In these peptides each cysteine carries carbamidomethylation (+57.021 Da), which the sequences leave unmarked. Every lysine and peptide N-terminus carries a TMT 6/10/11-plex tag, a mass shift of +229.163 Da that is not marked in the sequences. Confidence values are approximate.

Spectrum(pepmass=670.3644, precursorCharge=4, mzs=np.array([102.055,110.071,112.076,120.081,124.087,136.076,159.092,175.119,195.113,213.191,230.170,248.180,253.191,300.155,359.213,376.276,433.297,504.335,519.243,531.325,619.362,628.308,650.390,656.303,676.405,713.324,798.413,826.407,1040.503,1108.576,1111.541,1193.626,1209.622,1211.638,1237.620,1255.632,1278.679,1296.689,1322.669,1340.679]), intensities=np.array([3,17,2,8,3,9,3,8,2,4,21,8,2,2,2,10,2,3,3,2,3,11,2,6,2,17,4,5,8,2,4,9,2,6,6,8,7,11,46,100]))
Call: ECHGLVDALVTSINHALDAGK
Assignment confidence: almost certain, 99%
PTMs: only the fixed ones
Elemental formula: C110[13C]8H194N30[15N]2O36S
Theoretical neutral mass: 2677.4263 Da
Share of listed intensity explained: 32%
Bond coverage: 11 of 20
Source protein: Plakophilin-3 (PKP3, Q9Y446)
Measured neutral mass: 2677.428 Da
Identified fragments:
- y1, 376.276
- y2, 433.297
- y3, 504.335
- y4, 619.362
- b1, 359.213
- b2, 519.243
- b3, 656.303
- b4, 713.324
- b5, 826.407
- b7, 1040.503
- b8, 1111.541
- a3, 628.308
- a5, 798.413
- DAL internal, 300.155
- Imm-E, 102.055
- Imm-H, 110.071
- intact tag, 230.170

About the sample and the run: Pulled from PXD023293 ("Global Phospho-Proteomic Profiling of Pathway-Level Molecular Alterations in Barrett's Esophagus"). Source organism: Homo sapiens. Sample conditions: material: esophageal biopsy; multiplexed: Barrett's esophagus, paired adjacent normal and non-Barrett's control biopsies. The digest was prepared with trypsin. Mass spectrometer used: Q Exactive HF-X. Fragment m/z values are singly charged equivalents where a charge could be assigned, and as recorded otherwise.